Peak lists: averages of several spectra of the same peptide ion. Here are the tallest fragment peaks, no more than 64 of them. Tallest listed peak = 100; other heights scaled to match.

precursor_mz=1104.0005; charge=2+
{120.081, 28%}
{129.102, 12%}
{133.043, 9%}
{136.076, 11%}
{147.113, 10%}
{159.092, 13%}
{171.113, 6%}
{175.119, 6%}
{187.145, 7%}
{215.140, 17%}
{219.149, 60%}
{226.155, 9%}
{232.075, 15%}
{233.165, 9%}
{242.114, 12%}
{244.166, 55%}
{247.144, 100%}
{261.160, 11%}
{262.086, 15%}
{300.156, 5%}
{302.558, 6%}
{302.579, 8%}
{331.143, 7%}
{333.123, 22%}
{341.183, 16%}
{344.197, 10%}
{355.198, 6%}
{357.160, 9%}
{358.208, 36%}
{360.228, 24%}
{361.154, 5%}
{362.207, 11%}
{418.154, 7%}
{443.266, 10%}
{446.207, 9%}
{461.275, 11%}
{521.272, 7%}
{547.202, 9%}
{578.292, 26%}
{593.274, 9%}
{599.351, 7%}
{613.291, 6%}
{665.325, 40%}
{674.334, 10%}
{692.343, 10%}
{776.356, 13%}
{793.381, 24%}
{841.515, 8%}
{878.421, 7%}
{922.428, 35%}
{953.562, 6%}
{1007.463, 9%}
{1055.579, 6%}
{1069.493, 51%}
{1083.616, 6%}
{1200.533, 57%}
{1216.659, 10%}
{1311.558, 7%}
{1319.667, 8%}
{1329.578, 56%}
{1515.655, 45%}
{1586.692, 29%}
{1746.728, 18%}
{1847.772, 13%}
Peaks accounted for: y1 = 147.113; y2 = 244.166; y3 = 358.208; y4 = 521.272; y5 = 578.292; y6 = 665.325; y7 = 793.381; y8 = 922.428; y9 = 1069.493; y10 = 1200.533; y11 = 1329.578; y12 = 1515.655; y13 = 1586.692; y14 = 1746.728; y15 = 1847.772; b2 = 247.144; b3 = 360.228; b4 = 461.275; b6 = 692.343; b7 = 878.421; b8 = 1007.463; y1-H2O = 129.102; y2-H2O = 226.155; y3-NH3 = 341.183; y7-NH3 = 776.356; y11-H2O = 1311.558; b4-H2O = 443.266; b6-H2O = 674.334; a2 = 219.149; int. LT-CO = 187.145; int. LT = 215.140; int. C(+57.02)A = 232.075; int. FL-CO = 233.165; int. FL = 261.160; int. TC(+57.02) = 262.086; int. TC(+57.02)A = 333.123; int. FLT-H2O = 344.197; int. FLT = 362.207; int. C(+57.02)AW = 418.154; int. LTC(+57.02)A = 446.207; int. C(+57.02)AWE = 547.202; F immonium = 120.081; C(cam) immonium = 133.043; Y immonium = 136.076; W immonium = 159.092
Best match: VFLTC(+57.02)AWEMFEQSGYNPK (very strong, 99%)
Mods: carbamidomethylation on C5
Chemical formula: C101H143N23O29S2
Explained intensity: 88%
Backbone bonds with an ion: 16 of 17

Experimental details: The biological material was derived from Escherichia coli. Fragmentation technique: HCD.